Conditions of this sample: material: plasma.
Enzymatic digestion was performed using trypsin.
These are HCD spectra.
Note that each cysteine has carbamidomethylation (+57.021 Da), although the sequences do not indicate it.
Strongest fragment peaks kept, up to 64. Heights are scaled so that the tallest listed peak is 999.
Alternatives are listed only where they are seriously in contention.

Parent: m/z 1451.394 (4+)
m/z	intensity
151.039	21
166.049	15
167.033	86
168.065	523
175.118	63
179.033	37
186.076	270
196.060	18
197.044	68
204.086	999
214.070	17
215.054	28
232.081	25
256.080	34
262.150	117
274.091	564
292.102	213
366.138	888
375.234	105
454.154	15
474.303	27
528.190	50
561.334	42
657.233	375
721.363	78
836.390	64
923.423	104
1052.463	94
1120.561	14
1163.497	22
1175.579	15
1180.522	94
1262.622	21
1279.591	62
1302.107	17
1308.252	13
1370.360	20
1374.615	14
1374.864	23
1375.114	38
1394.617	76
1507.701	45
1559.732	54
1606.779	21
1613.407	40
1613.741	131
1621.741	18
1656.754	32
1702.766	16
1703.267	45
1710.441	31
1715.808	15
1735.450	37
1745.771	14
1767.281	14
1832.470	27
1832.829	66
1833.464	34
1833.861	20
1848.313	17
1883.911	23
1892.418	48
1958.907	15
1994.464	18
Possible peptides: unidentified